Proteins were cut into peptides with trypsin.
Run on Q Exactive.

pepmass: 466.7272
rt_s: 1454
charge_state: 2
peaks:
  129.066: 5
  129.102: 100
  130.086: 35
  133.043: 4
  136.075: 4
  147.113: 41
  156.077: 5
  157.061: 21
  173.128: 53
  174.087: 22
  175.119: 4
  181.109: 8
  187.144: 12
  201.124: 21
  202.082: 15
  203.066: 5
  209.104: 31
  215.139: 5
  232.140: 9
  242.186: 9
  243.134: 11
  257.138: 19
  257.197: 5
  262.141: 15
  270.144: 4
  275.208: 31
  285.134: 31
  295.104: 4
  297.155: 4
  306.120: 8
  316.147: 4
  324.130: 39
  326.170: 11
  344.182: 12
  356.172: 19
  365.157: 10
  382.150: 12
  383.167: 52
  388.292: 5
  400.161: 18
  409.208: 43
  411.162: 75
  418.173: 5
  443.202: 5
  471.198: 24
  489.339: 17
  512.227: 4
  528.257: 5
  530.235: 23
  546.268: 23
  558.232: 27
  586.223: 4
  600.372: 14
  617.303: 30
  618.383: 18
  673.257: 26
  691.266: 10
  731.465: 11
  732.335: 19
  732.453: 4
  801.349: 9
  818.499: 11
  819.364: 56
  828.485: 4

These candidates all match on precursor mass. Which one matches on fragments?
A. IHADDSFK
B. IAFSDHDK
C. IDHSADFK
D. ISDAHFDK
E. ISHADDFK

It is D, ISDAHFDK. Counting the matched b and y ions gives 2 for A, 3 for B, 3 for C, 9 for D and 5 for E.

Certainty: high, 99%
Ions assigned: y1-H2O at 129.102, int. SDAH at 411.162, y7 at 819.364, a2 at 173.128, y3 at 409.208, y1 at 147.113, int. DAH at 324.130, y1-NH3 at 130.086, y5 at 617.303, int. DAHF at 471.198, y4 at 546.268, b2 at 201.124, int. AHF at 356.172, y6 at 732.335, int. HFD at 400.161, y2 at 262.141, y7-H2O at 801.349, y4-H2O at 528.257, b3 at 316.147